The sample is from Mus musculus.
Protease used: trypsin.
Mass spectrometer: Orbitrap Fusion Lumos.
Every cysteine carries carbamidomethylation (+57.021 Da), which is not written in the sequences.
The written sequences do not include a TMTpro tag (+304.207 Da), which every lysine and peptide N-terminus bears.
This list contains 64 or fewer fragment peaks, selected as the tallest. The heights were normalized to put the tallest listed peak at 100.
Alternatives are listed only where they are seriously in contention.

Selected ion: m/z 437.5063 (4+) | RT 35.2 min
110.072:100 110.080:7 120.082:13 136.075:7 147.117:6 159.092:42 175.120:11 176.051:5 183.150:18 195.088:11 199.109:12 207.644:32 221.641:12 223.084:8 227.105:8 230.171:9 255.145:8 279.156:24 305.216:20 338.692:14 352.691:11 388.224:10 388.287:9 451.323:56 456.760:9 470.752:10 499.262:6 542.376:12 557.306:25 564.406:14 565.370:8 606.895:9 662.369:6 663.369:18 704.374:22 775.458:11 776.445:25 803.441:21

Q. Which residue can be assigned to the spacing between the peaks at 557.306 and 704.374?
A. A gap of 147.068 fits phenylalanine (F), residue mass 147.068.

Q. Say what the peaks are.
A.
* 451.323 = y1 +K
* 564.406 = y2 +I
* 221.641 = b1²⁺ +H
* 557.306 = b2 +D
* 279.156 = b2²⁺
* 704.374 = b3 +F
* 352.691 = b3²⁺
* 803.441 = b4 +V
* 470.752 = b5²⁺ +H
* 499.262 = b6²⁺ +G
* 195.088 = int(HG)
* 110.072 = immonium H
* 120.082 = immonium F
* 159.092 = immonium W
* 305.216 = tag ion

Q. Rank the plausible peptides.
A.
- HDFVHGWIK (0.99)

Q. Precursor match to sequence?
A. Against the calculated m/z of 437.5038, the error is +5.6 ppm.

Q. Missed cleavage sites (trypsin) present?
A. There are none.

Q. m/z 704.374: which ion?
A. m/z 704.374 is assigned as b3, that is, the first 3 residues (HDF), charge 1+.